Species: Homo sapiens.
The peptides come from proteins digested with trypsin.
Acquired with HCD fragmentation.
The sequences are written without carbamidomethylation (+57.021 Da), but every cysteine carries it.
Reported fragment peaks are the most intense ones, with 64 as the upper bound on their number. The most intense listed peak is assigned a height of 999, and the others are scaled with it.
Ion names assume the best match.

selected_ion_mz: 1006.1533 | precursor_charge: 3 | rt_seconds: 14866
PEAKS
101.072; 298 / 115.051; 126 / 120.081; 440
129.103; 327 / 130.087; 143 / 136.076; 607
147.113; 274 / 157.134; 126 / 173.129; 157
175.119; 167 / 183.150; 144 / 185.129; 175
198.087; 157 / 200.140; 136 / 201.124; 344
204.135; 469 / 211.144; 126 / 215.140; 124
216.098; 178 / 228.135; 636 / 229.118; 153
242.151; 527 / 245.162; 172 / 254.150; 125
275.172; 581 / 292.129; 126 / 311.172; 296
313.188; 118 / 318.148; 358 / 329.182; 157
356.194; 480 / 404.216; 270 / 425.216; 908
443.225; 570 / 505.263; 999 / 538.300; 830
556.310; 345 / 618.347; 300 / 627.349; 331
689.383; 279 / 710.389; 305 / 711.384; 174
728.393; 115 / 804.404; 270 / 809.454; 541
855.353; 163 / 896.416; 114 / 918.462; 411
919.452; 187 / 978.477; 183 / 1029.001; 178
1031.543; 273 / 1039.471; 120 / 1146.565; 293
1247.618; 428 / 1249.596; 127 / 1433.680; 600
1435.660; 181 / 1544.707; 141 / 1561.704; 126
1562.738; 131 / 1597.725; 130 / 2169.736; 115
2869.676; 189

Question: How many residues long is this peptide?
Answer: 29 residues long.

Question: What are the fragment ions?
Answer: {"Imm-Q": 101.072, "b1": 115.051, "Imm-F": 120.081, "y1-H2O": 129.103, "y1-NH3": 130.087, "Imm-Y": 136.076, "y1": 147.113, "internal-LA-CO": 157.134, "internal-SL-CO": 173.129, "internal-LA": 185.129, "internal-QS-H2O": 198.087, "a2": 200.140, "internal-SL": 201.124, "y2": 204.135, "internal-IT": 215.140, "internal-QS": 216.098, "b2": 228.135, "internal-DL": 229.118, "internal-LQ": 242.151, "y3": 275.172, "internal-YQ": 292.129, "internal-LQS-H2O": 311.172, "internal-LQS": 329.182, "b3": 356.194, "y4": 404.216, "b4-H2O": 425.216, "b4": 443.225, "y5": 505.263, "b5-H2O": 538.300, "b5": 556.310, "y6": 618.347, "b6": 627.349, "y7": 689.383, "b7-H2O": 710.389, "b7": 728.393, "y8": 804.404, "b8-H2O": 809.454, "y9": 918.462, "y10": 1031.543, "y11": 1146.565, "y12": 1247.618, "y14": 1433.680, "y15-NH3": 1544.707}

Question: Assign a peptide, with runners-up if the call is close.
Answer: (+43.01)-ALQSLATVFSSSGYQGETDLNDAITEAGK
Confidence: 99%